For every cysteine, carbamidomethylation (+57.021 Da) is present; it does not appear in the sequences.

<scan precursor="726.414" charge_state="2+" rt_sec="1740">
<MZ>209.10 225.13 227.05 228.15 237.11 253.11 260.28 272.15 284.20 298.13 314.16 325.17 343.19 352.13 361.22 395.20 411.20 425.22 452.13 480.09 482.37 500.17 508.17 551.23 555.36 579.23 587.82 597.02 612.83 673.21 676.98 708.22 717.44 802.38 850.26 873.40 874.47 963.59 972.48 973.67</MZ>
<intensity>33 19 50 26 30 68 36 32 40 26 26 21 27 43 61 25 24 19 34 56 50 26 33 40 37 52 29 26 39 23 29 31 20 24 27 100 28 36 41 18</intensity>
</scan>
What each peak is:
260.28 → y2
361.22 → y3
673.21 → y6
802.38 → y7
873.40 → y8
972.48 → y9
555.36 → y10(2+)
612.83 → y11(2+)
676.98 → y12(2+)
343.19 → b3
480.09 → b4
579.23 → b5
850.26 → b8
963.59 → b9
482.37 → b9(2+)
597.02 → b11(2+)
325.17 → b3-18
717.44 → parent-18(2+)
874.47 → y8+i
973.67 → y9+i
Best hit: VKDHVAEALQTLK - firm, 99%
Modified residues: none; Molecular formula: C64H110N18O20; Theoretical neutral mass: 1450.8144 Da; Intensity explained: 53%; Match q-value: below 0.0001; Species: Bacillus subtilis; Neutral mass: 1450.813 Da; Residues the ladder does not order: L12-K13

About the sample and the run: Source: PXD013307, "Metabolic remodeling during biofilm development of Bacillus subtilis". The material is from Bacillus subtilis subsp. subtilis NCIB 3610 = ATCC 6051 = DSM 10. Sample conditions: strain: NCIB 3610; material: pellicle biofilm cells; time: 32 h. The enzyme used for digestion was trypsin. Precursor fragmentation: HCD. Low-resolution MS/MS; allow 0.5 m/z on fragment masses.